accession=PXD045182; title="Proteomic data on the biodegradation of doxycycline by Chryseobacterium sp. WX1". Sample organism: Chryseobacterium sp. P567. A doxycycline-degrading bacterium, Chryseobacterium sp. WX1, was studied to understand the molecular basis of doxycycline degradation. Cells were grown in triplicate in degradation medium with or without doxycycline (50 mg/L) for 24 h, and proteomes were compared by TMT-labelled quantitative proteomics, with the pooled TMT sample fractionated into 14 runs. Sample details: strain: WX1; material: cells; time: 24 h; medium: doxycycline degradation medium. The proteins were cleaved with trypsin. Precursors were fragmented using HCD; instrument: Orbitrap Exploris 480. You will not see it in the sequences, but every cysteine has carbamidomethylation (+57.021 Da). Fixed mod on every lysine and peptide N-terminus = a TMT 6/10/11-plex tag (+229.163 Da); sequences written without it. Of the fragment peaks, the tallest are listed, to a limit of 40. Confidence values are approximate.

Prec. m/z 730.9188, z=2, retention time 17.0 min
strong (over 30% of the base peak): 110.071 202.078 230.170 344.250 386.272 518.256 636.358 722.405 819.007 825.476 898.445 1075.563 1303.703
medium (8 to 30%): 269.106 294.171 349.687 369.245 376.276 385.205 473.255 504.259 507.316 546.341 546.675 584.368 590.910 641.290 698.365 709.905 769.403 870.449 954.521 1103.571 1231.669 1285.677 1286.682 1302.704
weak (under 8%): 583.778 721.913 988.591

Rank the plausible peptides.
RPINDEMK
Certainty: 95%

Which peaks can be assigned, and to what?
230.170 is cleaved tag, 376.276 is y1, 386.272 is b1, 507.316 is y2, 636.358 is y3, 721.913 is p-H2O^2, 722.405 is p-NH3^2, 825.476 is b5, 954.521 is b6, 1075.563 is y7